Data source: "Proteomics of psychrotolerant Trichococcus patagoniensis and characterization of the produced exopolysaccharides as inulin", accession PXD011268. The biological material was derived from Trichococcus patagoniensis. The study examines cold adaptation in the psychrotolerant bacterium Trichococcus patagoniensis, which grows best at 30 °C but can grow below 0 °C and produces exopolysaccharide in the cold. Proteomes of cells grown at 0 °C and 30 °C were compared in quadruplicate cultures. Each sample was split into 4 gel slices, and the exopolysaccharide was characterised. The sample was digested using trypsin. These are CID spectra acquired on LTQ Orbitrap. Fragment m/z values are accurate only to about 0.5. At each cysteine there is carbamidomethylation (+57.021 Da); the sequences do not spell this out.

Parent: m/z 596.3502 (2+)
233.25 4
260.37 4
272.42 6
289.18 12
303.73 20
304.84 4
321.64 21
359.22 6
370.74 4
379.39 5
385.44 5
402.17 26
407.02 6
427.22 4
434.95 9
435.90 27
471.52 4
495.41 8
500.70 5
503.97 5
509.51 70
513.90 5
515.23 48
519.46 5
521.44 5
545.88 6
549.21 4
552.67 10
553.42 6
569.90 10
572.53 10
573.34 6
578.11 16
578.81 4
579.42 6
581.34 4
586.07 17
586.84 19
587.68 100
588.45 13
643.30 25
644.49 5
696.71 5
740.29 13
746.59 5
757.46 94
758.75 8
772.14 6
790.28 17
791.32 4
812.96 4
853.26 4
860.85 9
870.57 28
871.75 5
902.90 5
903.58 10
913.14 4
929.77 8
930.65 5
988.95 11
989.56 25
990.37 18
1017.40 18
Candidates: {"SSFINKLINR": "99%"}
Elemental formula: C53H90N16O15; Mass error: +7.3 ppm; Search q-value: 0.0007; Stretches of unproven order: S2-F3, N9-R10
Explained peaks:
y2	289.18
y3	402.17
y4	515.23
y5	643.30
y6	757.46
y7	870.57
y7 2+	435.90
y9 2+	552.67
b4	434.95
b5	549.21
b7	790.28
b8	903.58
y6-NH3	740.29
a4	407.02
y8 2+ or b9 2+	509.51
b9 or y8	1017.40
precursor-H2O 2+	587.68
y5 13C	644.49
b7 13C	791.32
y7 13C	871.75